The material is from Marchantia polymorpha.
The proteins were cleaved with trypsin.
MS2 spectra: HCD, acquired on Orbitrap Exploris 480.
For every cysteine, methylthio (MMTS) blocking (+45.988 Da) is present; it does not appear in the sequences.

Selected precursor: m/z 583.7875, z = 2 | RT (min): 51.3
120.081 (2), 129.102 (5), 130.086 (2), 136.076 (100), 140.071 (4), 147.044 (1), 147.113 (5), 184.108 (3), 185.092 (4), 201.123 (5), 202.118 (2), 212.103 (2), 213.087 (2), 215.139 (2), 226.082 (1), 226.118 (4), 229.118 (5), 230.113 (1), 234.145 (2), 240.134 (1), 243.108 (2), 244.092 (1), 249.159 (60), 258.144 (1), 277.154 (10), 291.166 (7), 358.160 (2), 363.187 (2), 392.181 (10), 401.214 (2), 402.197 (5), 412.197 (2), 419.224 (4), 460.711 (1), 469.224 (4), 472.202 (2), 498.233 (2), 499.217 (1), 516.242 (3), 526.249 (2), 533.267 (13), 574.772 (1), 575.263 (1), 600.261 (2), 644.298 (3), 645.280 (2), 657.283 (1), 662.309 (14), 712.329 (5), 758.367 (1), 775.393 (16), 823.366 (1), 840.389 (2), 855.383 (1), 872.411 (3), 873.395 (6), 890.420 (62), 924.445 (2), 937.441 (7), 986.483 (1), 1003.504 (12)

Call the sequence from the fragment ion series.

Precursor (2+) at m/z 583.7875: neutral mass 1165.560 Da.

y ions in order from the C-terminus, measured from water plus a proton (19.018):
y1 147.113: +128.095 = K
y2 234.145: +87.032 = S
y3 291.166: +57.021 = G
y4 419.224: +128.058 = Q
y5 533.267: +114.043 = N
y6 662.309: +129.042 = E
y7 775.393: +113.084 = L/I
y8 890.420: +115.027 = D
y9 1003.504: +113.084 = L/I
How far from the last y ion to MH+? 163.06 = Y

Here is the b series, read from the N-terminus and starting from a proton (1.007):
b2 277.154: +276.147 = possibly L/I + Y (order not shown)
b3 392.181: +115.027 = D

The spectrum is assigned to YLDLENQGSK, calculated mass 1165.562 Da. Caveat: nothing in these steps tells L from I.

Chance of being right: 0.99
What each peak is: 129.102 -> y1-H2O; 130.086 -> y1-NH3; 136.076 -> imm Y; 147.113 -> y1; 201.123 -> internal LD-CO; 226.082 -> internal EN-H2O; 229.118 -> internal LD; 234.145 -> y2; 243.108 -> internal NQ; 244.092 -> internal EN; 249.159 -> a2; 277.154 -> b2; 291.166 -> y3; 358.160 -> internal DLE; 392.181 -> b3; 401.214 -> y4-H2O; 402.197 -> y4-NH3; 419.224 -> y4; 472.202 -> internal DLEN; 516.242 -> y5-NH3; 533.267 -> y5; 644.298 -> y6-H2O; 645.280 -> y6-NH3; 662.309 -> y6; 758.367 -> y7-NH3; 775.393 -> y7; 872.411 -> y8-H2O; 873.395 -> y8-NH3; 890.420 -> y8; 986.483 -> y9-NH3; 1003.504 -> y9